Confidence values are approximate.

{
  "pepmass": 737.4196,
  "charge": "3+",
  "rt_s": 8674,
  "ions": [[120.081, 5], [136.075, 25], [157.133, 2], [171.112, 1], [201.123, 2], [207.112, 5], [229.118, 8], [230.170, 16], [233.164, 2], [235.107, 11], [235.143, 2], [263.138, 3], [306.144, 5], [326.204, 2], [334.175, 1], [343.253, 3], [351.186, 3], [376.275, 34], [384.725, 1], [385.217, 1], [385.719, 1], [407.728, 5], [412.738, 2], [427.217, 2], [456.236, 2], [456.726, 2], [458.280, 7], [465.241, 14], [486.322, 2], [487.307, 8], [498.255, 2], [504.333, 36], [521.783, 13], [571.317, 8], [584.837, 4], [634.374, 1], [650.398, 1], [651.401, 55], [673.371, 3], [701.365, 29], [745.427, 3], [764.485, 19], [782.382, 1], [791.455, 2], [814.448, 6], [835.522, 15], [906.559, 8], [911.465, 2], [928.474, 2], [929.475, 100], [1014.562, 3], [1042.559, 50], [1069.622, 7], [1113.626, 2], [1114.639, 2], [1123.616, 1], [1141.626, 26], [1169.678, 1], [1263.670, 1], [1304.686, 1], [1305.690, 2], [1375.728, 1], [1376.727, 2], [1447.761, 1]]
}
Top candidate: (+229.16)-LDNELDLVYAAIFQK(+229.16), firm
Mods: a TMT 6/10/11-plex tag on the N-terminus and a TMT 6/10/11-plex tag on K15; Elemental formula: C97[13C]8H166N20[15N]2O29; Explained intensity: 87%; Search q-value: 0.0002; Protein: Signal recognition particle receptor subunit alpha homolog (SrpRalpha, Q9U5L1); Protein positions: 59-73
Matched peaks:
| m/z | ion |
|---|---|
| 120.081 | imm(F) |
| 136.075 | imm(Y) |
| 201.123 | int. LD-CO |
| 207.112 | int. YA-CO |
| 229.118 | int. LD |
| 230.170 | whole tag |
| 235.107 | int. YA |
| 235.143 | int. VY-CO |
| 263.138 | int. VY |
| 306.144 | int. YAA |
| 326.204 | y3 2+ |
| 334.175 | int. VYA |
| 343.253 | b1 |
| 376.275 | y1 |
| 458.280 | b2 |
| 486.322 | y2-H2O |
| 487.307 | y2-NH3 |
| 504.333 | y2 |
| 634.374 | y3-NH3 |
| 651.401 | y3 |
| 673.371 | a4 |
| 701.365 | b4 |
| 764.485 | y4 |
| 814.448 | b5 |
| 835.522 | y5 |
| 906.559 | y6 |
| 911.465 | b6-H2O |
| 929.475 | b6 |
| 1014.562 | a7 |
| 1042.559 | b7 |
| 1069.622 | y7 |
| 1113.626 | a8 |
| 1114.639 | a8 13C |
| 1123.616 | b8-H2O |
| 1141.626 | b8 |
| 1304.686 | b9 |
| 1305.690 | b9 13C |
| 1375.728 | b10 |
| 1376.727 | b10 13C |

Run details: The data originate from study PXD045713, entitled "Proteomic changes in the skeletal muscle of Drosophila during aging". Material from Drosophila melanogaster was analysed. Sample details: run type: fraction series; strain: w1118; material: thorax (skeletal muscle), male; mixed conditions: age 1 week and 8 weeks; fraction: 2. Proteolysis: trypsin. Instrument and fragmentation method: Orbitrap Fusion, HCD.